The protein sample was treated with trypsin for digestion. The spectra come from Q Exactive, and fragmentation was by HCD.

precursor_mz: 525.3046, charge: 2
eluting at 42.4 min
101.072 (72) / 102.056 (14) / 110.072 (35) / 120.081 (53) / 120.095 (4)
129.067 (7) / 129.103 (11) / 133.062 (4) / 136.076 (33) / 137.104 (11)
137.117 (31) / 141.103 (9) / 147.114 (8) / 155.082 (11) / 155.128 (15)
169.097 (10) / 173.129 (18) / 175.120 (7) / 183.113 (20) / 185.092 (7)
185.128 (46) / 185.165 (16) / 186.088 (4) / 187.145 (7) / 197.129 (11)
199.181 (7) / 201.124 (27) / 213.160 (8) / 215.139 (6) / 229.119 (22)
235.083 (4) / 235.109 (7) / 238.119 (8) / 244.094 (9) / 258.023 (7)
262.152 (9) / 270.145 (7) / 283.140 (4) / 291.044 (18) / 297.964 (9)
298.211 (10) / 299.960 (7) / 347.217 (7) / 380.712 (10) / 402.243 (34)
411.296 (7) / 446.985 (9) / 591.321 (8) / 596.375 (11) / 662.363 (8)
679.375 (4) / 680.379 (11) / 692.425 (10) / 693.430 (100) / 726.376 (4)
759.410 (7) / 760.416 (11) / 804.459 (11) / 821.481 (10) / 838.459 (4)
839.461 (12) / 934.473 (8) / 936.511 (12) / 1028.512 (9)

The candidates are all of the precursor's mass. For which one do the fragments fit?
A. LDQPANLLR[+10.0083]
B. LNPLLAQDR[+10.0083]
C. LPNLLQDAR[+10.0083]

Best fit: A
In terms of matched b and y ions, the counts are 9 for A, 2 for B and 3 for C.

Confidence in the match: 0.99
Peak annotations: 185.13 [y1 +R[+10.0083]], 298.21 [y2 +L], 411.30 [y3 +L], 596.38 [y5 +AN], 693.43 [y6 +P], 347.22 [y6 2+], 821.48 [y7 +Q], 936.51 [y8 +D], 229.12 [b2 +LD], 804.46 [y7-NH3], 201.12 [a2], 283.14 [PAN internal], 101.07 [Imm-Q]